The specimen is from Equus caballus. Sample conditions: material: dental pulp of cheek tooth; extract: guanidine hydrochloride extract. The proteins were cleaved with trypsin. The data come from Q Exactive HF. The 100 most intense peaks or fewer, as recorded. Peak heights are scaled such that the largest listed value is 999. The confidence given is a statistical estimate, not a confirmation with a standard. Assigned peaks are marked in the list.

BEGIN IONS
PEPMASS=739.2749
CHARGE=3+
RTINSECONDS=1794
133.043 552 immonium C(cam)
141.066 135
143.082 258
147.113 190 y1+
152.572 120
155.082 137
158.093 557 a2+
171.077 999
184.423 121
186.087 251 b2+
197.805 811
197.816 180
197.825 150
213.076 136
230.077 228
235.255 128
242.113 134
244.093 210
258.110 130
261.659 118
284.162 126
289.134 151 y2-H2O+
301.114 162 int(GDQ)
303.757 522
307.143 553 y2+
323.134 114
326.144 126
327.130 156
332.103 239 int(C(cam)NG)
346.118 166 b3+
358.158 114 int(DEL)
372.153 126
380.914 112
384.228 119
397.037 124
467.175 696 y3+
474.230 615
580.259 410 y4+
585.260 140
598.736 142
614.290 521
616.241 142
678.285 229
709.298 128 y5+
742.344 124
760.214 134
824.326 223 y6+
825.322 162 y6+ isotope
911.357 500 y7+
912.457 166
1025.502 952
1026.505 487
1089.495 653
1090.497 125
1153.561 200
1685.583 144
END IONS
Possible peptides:
* NAC(cam)NGVNDC(cam)GDQSDELC(cam)C(cam)K	0.99
Modifications: carbamidomethylation on C3, carbamidomethylation on C9, carbamidomethylation on C17 and carbamidomethylation on C18
Calculated mass: 2214.8035 Da
Error: -0.3 ppm
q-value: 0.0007
Organism: Equus caballus
Order not shown by the fragments: N1-A2, N4-Q12